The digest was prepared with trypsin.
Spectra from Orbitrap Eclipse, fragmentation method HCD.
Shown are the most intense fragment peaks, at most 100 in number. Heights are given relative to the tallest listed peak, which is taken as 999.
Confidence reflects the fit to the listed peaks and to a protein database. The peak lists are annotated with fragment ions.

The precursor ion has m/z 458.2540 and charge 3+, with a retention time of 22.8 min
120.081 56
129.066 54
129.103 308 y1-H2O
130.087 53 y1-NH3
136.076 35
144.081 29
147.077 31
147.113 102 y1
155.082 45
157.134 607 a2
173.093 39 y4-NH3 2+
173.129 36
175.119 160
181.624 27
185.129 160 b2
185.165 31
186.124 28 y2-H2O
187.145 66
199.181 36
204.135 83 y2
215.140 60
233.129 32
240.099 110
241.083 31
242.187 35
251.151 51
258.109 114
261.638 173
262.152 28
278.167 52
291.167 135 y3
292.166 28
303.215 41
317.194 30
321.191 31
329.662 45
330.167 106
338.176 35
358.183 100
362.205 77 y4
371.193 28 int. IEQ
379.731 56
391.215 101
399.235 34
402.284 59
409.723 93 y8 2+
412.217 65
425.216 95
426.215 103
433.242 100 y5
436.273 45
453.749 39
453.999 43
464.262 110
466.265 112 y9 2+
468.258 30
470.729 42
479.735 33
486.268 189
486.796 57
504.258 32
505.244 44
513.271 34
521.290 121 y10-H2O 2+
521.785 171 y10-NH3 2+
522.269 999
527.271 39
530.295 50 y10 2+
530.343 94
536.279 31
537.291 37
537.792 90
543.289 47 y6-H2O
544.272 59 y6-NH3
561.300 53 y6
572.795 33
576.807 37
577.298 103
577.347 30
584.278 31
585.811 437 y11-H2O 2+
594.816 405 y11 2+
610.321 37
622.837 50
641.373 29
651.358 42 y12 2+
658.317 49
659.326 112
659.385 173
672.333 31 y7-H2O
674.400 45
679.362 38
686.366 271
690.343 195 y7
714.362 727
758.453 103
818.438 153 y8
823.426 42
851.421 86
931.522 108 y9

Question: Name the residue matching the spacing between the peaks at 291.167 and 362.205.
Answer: The interval measures 71.038 and matches alanine (A), residue mass 71.037.

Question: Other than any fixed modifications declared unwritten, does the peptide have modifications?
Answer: None.

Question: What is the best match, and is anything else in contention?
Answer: AIEQLKEQAASGK [very strong]
Probably co-isolated: RIESPMHPYSR (3+, m/z 458.23): y1 175.119, y2 262.152, b3 399.235, y3 425.216, b4 486.268, y4 522.269, y5 659.326, b6 714.362, b7 851.421